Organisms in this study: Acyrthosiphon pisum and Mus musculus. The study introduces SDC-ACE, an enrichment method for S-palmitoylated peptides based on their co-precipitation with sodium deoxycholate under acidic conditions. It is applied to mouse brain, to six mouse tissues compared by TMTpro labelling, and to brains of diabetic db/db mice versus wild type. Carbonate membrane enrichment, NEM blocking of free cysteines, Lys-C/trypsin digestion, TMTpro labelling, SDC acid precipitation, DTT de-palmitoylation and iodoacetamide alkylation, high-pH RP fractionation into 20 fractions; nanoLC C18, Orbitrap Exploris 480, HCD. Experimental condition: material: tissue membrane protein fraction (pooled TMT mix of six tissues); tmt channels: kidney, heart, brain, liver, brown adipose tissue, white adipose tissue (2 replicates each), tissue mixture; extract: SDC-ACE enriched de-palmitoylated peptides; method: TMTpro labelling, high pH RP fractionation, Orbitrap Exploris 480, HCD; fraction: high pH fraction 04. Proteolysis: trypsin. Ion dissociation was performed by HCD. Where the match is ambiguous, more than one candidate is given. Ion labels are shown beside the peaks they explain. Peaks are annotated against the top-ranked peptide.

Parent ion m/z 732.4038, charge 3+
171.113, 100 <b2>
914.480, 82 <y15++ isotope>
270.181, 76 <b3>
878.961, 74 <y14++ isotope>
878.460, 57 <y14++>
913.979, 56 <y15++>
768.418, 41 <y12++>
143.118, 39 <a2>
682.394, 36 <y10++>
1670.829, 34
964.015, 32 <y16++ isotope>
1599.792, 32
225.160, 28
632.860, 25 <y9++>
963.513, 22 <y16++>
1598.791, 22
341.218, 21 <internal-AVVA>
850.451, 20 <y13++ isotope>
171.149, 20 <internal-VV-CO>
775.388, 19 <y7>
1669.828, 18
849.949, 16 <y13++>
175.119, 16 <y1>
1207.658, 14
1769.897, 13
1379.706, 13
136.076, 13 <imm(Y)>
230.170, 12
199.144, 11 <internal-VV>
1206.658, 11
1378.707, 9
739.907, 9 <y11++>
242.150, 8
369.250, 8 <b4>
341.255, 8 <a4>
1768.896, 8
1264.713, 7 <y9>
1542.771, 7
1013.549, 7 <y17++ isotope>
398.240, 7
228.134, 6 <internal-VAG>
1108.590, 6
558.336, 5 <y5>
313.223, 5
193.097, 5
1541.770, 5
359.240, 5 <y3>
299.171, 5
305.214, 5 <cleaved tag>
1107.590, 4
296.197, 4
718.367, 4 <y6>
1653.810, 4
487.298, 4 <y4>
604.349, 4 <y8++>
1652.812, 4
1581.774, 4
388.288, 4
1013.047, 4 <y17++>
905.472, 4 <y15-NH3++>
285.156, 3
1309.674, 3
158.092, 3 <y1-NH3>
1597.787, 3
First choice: VAVVAGYGDVGK[TMTpro]GC[Carbamidomethyl]AQALR
Confidence: very high
Alternative assignments: -
Modified residues: a TMTpro tag on K12 and carbamidomethylation on C14
Formula: C89[13C]7H160N26[15N]2O28S
Precursor error: +1.9 ppm
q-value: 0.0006
Residues the ladder does not order: V1-A2, A17-L18